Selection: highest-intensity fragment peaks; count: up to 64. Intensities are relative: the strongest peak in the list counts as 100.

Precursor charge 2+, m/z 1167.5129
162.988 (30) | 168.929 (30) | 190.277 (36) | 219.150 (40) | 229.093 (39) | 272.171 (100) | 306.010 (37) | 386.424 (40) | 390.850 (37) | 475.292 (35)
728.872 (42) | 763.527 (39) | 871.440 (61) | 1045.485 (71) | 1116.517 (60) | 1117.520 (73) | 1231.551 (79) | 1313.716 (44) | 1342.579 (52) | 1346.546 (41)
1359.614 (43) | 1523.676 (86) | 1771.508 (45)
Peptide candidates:
1) FVNNSSYYQDAC(+71.04)GNNVNTPR [40%]
Peak labels:
162.988 (30) [?] | 168.929 (30) [?] | 190.277 (36) [?] | 219.150 (40) [a2] | 229.093 (39) [internal NN] | 272.171 (100) [y2] | 306.010 (37) [?] | 386.424 (40) [?] | 390.850 (37) [?] | 475.292 (35) [?]
728.872 (42) [?] | 763.527 (39) [?] | 871.440 (61) [y8] | 1045.485 (71) [y9] | 1116.517 (60) [y10] | 1117.520 (73) [y10 13C] | 1231.551 (79) [y11] | 1313.716 (44) [?] | 1342.579 (52) [y12-NH3] | 1346.546 (41) [?]
1359.614 (43) [y12] | 1523.676 (86) [?] | 1771.508 (45) [?]

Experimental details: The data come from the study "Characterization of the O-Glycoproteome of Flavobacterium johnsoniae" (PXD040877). This one is from Flavobacterium johnsoniae UW101. Sample details: strain: UW101; extract: SDS-PAGE gel bands, trypsin digest. Enzyme used for proteolysis: trypsin. For these measurements the instrument was Orbitrap Fusion Lumos.